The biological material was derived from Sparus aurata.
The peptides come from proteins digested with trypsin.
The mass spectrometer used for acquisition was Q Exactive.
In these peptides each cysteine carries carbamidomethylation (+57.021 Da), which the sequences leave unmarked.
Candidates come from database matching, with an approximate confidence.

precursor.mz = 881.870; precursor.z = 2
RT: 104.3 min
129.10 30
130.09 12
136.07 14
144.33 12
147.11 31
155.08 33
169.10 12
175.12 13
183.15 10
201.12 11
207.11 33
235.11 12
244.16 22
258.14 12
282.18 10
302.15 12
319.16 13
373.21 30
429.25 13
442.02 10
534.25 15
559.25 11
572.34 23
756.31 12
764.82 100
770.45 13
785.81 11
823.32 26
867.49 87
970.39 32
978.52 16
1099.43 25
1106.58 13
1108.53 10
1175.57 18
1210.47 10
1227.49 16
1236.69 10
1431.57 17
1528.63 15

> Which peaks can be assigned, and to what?
y1 +K 147.11 | y3 +GD 319.16 | y5 +SQ 534.25 | y7 +CE 823.32 | y8 +F 970.39 | y9 +E 1099.43 | y10 +Q 1227.49 | y12 +GF 1431.57 | y13 +P 1528.63 | y13^2+ 764.82 | b2 +SF 235.11 | y1-H2O 129.10 | y1-NH3 130.09 | y10-NH3 1210.47 | y13-NH3^2+ 756.31 | a2 207.11 | internal PG 155.08 | internal FPG 302.15 | internal PGFQE 559.25

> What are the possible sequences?
SFPGFQEFCESQGDK, almost certain, 99%

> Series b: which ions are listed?
b2.

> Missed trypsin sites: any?
The peptide contains none.

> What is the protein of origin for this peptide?
Exosome complex component 10 (EXOSC10, A0A671VE92), residues 70 to 84.

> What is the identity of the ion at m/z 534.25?
m/z 534.25 is y5: the last 5 residues (SQGDK), charge 1+.